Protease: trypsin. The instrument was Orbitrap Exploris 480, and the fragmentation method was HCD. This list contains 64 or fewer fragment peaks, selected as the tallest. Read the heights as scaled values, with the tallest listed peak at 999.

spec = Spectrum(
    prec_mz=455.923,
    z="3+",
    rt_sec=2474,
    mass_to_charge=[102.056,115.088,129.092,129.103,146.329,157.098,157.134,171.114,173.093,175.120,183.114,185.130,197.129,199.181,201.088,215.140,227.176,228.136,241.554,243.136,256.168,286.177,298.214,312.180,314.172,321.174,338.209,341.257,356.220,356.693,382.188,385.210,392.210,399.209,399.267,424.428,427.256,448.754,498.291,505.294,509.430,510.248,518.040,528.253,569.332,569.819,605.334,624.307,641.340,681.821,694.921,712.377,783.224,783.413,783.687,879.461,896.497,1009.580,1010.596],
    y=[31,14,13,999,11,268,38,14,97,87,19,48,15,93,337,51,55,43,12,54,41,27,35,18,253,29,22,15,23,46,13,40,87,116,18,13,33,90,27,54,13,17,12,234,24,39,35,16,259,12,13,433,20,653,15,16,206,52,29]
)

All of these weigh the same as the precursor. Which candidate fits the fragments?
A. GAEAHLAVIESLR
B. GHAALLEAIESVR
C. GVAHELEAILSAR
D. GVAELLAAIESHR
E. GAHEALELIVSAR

Pick D, GVAELLAAIESHR.

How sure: 0.99
Annotation:
ion	m/z
imm. E	102.056
a2	129.103
b2	157.098
internal LA-CO	157.134
internal VA	171.114
internal AE-CO	173.093
y1	175.120
internal LA	185.130
internal LL-CO	199.181
internal AE	201.088
internal EL-CO	215.140
internal LL	227.176
b3	228.136
internal EL	243.136
internal LAA	256.168
internal LLA	298.214
y2	312.180
internal AEL	314.172
y5 2+	321.174
internal ELL-H2O	338.209
internal ELL	356.220
y6 2+	356.693
y3-NH3	382.188
internal AAIE	385.210
y7 2+	392.210
y3	399.209
internal AELL	427.256
y8 2+	448.754
y9 2+	505.294
y4-H2O	510.248
y4	528.253
y10 2+	569.819
y11 2+	605.334
y5-NH3	624.307
y5	641.340
y6	712.377
y7	783.413
y8-NH3	879.461
y8	896.497
y9	1009.580